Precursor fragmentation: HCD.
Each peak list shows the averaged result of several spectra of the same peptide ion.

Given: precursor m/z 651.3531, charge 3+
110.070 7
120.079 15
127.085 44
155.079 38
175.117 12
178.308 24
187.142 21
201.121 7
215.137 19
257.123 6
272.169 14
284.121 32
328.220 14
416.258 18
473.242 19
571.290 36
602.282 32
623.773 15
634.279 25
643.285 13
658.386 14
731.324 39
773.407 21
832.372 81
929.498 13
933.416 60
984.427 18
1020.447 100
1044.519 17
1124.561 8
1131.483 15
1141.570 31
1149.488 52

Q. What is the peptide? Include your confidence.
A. TLLVQQQPN[+0.9840]GVDLEGLAR
Match confidence: 0.99

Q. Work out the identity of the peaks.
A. {"175.12": "y(1)", "187.14": "a(2)", "215.14": "b(2)", "328.22": "b(3)", "416.26": "y(4)", "571.29": "y(11)(2+)", "658.39": "y(6)", "773.41": "y(7)", "929.50": "y(9)", "1044.52": "y(10)", "1141.57": "y(11)"}

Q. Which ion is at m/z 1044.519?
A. m/z 1044.519 represents y(10), namely the last 10 residues (NGVDLEGLAR), charge 1+.

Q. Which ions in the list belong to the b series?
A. b2 and b3.

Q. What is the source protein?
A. tRNA 2-selenouridine synthase (selU, P33667), residues 156 to 173.